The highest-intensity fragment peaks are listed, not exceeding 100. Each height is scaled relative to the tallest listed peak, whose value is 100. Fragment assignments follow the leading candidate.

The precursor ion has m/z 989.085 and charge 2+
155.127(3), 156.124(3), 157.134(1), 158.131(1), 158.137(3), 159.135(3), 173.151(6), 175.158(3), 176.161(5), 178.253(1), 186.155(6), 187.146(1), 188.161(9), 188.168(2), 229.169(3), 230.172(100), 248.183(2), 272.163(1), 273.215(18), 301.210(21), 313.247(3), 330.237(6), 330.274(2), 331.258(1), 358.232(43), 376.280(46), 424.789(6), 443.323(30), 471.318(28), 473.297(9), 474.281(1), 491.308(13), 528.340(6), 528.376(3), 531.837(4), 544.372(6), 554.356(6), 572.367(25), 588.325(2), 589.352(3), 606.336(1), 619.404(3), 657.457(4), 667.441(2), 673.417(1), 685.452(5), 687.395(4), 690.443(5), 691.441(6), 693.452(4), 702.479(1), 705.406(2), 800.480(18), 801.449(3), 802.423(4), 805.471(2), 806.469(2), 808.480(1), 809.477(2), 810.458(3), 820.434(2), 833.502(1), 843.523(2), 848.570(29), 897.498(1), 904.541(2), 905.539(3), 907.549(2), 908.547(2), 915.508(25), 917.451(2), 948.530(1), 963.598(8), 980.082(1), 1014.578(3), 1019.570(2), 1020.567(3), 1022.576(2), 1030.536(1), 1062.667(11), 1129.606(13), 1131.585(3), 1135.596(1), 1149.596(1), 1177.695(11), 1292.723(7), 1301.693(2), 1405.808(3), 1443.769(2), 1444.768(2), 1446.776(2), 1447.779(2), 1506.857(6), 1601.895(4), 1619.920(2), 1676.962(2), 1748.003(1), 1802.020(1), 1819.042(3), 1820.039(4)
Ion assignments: whole tag at 230.172 | y1 at 376.280 | b2 at 358.232 | a3 at 443.323 | y3 at 848.570 | b3 at 471.318 | b7 at 915.508 | b4 at 572.367 | b1 at 301.210 | b6 at 800.480 | a1 at 273.215 | y2 at 491.308 | b9 at 1129.606 | y5 at 1062.667 | y6 at 1177.695 | y2-18 at 473.297 | y4 at 963.598 | y7 at 1292.723 | a2 at 330.237 | b4-18 at 554.356 | y9 at 1506.857 | a4 at 544.372 | b5 at 685.452 | int. DVDK(tmt) at 687.395 | a5 at 657.457 | b11 at 1601.895 | y8 at 1405.808 | b8 at 1014.578 | b11(2+) at 801.449 | y6(2+) at 589.352 | b5-18 at 667.441 | int. DK(tmt)D at 588.325 | y11 at 1676.962 | p-18(2+) at 980.082 | b7-18 at 897.498 | int. GIT at 272.163 | y2-17 at 474.281
Candidate: (tmt)-AGITIDDVDK(tmt)DK(tmt)
ID confidence: firm
Explained intensity: 76%; Backbone bonds with an ion: 11 of 11; Taxon: Desulfitobacterium hafniense; Precursor neutral mass: 1976.155 Da; Residues whose order the peaks leave open: none

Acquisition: The sample was prepared from Desulfitobacterium hafniense DCB-2. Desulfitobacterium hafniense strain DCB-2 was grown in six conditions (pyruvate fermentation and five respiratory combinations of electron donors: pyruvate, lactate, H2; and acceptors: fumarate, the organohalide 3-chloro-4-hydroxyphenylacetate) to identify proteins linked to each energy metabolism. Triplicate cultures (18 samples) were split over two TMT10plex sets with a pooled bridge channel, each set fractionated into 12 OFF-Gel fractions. Protease: trypsin. Tandem mass spectra were obtained on Orbitrap Fusion Lumos by means of HCD fragmentation.